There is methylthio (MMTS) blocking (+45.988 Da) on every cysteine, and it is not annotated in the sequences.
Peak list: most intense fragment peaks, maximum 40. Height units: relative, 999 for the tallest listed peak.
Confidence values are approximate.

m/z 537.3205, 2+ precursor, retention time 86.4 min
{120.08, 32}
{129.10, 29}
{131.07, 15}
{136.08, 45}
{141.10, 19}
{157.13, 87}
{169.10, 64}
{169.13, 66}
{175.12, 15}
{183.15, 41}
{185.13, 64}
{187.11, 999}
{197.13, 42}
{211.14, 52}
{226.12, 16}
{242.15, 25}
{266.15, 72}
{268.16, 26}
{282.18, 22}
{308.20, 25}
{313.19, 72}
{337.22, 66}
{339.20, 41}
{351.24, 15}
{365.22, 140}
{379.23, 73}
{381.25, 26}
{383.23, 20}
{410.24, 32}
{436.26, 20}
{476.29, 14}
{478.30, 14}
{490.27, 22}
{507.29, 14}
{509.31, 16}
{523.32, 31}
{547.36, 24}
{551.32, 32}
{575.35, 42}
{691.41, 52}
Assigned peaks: [(187.11, "y2 +PA"), (383.23, "y4 +PV"), (551.32, "y6 +PA"), (185.13, "b2 +AL"), (313.19, "b3 +Q"), (410.24, "b4 +P"), (523.32, "b5 +L"), (691.41, "b7 +PA"), (169.10, "y2-H2O"), (268.16, "y3-H2O"), (365.22, "y4-H2O"), (157.13, "a2"), (169.13, "internal PV-CO"), (183.15, "internal PL-CO"), (197.13, "internal PV"), (211.14, "internal PL"), (226.12, "internal QP"), (242.15, "internal LQ"), (266.15, "internal PAP"), (282.18, "internal LPA"), (308.20, "internal PLP"), (339.20, "internal LQP"), (379.23, "internal PLPA"), (436.26, "internal QPLP"), (476.29, "internal PLPAP"), (575.35, "internal PLPAPV")]
Sequences that fit:
1. ALQPLPAPVPA (99%)
Formula: C51H84N12O13; Cleavages seen: 6 of 10; From protein: ATP-dependent Clp protease proteolytic subunit (AXG93_1603s1010, A0A176VUW5); Residues the ladder does not order: A1-L2, P6-A7, P8-V9, P10-A11

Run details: The sample was sourced from Marchantia polymorpha. Protease used: trypsin. Mass spectrometer: Orbitrap Exploris 480. Fragmentation method: HCD.